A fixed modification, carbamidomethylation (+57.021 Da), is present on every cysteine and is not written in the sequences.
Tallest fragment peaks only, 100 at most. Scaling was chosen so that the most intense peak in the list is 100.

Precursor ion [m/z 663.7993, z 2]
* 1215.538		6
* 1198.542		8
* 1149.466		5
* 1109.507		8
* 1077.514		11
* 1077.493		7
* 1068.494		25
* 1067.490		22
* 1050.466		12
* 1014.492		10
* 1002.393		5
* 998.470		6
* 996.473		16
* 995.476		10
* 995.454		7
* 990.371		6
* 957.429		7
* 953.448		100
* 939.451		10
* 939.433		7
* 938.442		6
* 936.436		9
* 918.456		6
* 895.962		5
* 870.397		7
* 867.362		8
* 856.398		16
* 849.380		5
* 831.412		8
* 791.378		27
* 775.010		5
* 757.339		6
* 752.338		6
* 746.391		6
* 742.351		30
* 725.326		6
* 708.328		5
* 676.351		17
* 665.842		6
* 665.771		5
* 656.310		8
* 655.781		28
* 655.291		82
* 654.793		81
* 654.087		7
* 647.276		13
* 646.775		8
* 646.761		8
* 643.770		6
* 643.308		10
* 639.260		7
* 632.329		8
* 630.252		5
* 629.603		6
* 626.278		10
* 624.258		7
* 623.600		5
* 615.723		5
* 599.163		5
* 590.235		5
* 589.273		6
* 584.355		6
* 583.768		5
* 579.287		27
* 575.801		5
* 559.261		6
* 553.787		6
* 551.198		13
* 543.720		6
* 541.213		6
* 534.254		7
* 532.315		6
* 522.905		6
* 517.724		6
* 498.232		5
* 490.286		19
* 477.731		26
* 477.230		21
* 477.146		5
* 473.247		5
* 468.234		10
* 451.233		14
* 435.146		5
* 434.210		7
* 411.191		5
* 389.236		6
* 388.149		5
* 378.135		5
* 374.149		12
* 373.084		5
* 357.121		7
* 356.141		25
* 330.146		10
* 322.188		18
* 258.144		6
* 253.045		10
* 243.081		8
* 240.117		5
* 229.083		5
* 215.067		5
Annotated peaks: 322.19: y2, 451.23: y3, 579.29: y4, 742.35: y5, 856.40: y6, 953.45: y7, 477.23: y7 2+, 1067.49: y8, 534.25: y8 2+, 1198.54: y9, 374.15: b3, 434.21: y3-NH3, 725.33: y5-NH3, 1050.47: y8-NH3, 243.08: b2-NH3, 356.14: b3-H2O, 357.12: b3-NH3, 654.79: parent-H2O 2+, 655.29: parent-NH3 2+, 1068.49: y8 isotope
Top candidate: QMNPNYQEFR
Certainty: 99%
Other possibilities: -
PTMs: none; Elemental formula: C57H83N17O18S; Monoisotopic mass: 1325.5823 Da; Precursor error: +1.3 ppm; Cleavages seen: 8 of 9; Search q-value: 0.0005; Residues the ladder does not order: F9-R10

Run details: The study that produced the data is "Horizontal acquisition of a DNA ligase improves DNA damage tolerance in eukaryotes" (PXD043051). Sampled organism(s): Adineta vaga. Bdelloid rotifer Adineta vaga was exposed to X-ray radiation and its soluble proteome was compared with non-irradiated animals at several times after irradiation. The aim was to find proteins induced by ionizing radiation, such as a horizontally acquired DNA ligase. Sample details: material: whole animal soluble protein extract. Proteins were subjected to digestion with trypsin. Spectrometer: timsTOF Pro.